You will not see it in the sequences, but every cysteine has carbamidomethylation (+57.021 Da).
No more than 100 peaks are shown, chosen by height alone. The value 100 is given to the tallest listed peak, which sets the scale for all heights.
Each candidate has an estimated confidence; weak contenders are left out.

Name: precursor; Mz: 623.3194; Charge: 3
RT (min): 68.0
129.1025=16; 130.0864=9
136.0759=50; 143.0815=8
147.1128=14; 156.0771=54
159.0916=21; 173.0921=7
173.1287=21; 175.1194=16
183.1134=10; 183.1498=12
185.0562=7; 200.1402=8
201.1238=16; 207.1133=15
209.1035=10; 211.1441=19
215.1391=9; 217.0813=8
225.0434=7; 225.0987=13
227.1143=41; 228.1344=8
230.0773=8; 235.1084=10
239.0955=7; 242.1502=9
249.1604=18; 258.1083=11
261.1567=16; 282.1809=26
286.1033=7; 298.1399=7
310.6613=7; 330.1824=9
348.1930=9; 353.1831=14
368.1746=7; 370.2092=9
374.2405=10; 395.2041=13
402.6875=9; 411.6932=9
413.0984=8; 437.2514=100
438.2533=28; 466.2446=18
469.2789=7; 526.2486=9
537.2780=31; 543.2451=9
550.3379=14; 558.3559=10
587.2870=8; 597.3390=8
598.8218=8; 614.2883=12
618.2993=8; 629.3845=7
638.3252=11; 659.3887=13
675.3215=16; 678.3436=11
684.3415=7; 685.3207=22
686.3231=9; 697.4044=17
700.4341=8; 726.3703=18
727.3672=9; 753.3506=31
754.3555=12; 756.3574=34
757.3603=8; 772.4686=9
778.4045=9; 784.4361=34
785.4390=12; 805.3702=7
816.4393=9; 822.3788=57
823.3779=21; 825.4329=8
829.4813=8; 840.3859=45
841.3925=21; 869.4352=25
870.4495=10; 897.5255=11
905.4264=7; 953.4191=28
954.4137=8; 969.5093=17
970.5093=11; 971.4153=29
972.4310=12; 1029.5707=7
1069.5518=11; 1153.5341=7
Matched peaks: 156.0771 -> y1 +H; 227.1143 -> y2 +A; 437.2514 -> y4 +PL; 550.3379 -> y5 +L; 697.4044 -> y6 +F; 784.4361 -> y7 +S; 897.5255 -> y8 +I; 225.0987 -> b2 +HS; 395.2041 -> b4 +GI; 466.2446 -> b5 +A; 537.2780 -> b6 +A; 638.3252 -> b7 +T; 753.3506 -> b8 +D; 840.3859 -> b9 +S; 209.1035 -> y2-H2O; 310.6613 -> b7-H2O++; 368.1746 -> b8-H2O++; 822.3788 -> b9-H2O; 411.6932 -> b9-H2O++; 953.4191 -> b10-H2O; 1153.5341 -> b12-H2O; 242.1502 -> int(GIA); 282.1809 -> int(PLA); 330.1824 -> int(ISF-H2O); 348.1930 -> int(ISF); 438.2533 -> y4 iso1; 754.3555 -> b8 iso1; 785.4390 -> y7 iso1; 823.3779 -> b9-H2O iso1; 841.3925 -> b9 iso1
Top candidate: HSGIAATDSMISFLPLAH 0.99
Formula: C83H130N22O25S | Monoisotopic mass: 1866.9298 Da | Mass error: +3.5 ppm | Explained intensity: 45% | Backbone bonds with an ion: 14 of 17 | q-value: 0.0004 | Observed mass: 1866.936 Da | Order not fixed by the main ion series: H1-S2, G3-I4, P15-L16

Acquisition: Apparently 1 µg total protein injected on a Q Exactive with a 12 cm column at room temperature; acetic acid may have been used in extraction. The enzyme used for digestion was trypsin. Fragmentation | HCD.